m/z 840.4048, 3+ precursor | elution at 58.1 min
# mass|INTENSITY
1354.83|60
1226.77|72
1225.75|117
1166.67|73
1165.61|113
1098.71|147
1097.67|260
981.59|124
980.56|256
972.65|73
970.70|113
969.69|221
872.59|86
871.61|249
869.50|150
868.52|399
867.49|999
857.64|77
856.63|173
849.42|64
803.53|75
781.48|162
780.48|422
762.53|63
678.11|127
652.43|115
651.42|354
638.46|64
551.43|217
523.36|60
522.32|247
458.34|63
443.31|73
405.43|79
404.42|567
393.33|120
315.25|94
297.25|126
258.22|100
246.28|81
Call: (+304.21)-VFSW(+31.99)LQQEGQLSEEEM(+15.99)AR (90%)
Mods: an iTRAQ 8-plex tag on the N-terminus, dioxidation on W4 and oxidation on M16
Molecular formula: C101[13C]7H167N28[15N]O38S
Calculated monoisotopic mass: 2518.1953 Da
Error: -1.1 ppm
Bonds covered: 15 of 17
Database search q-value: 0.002
Peak assignments:
| m/z | ion |
|---|---|
| 246.28 | y2 |
| 393.33 | y3 |
| 404.42 | b1 |
| 405.43 | b1 iso1 |
| 522.32 | y4 |
| 523.36 | y4 iso1 |
| 551.43 | b2 |
| 638.46 | b3 |
| 651.42 | y5 |
| 652.43 | y5 iso1 |
| 678.11 | b8²⁺ |
| 762.53 | y6-H2O |
| 780.48 | y6 |
| 781.48 | y6 iso1 |
| 849.42 | y7-H2O |
| 856.63 | b4 |
| 857.64 | b4 iso1 |
| 867.49 | y7 |
| 868.52 | y7 iso1 |
| 969.69 | b5 |
| 970.70 | b5 iso1 |
| 980.56 | y8 |
| 981.59 | y8 iso1 |
| 1097.67 | b6 |
| 1098.71 | b6 iso1 |
| 1165.61 | y10 |
| 1166.67 | y10 iso1 |
| 1225.75 | b7 |
| 1226.77 | b7 iso1 |
| 1354.83 | b8 |

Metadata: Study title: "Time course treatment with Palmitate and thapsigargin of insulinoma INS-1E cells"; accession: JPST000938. Sample: Rattus rattus. Conditions of this sample: material: INS-1E insulinoma cells; strain: INS-1E. Protease for the digest: trypsin. Acquisition details: instrument LTQ Orbitrap Velos, fragmentation CID. MS2 resolution: low (0.5 m/z tolerance).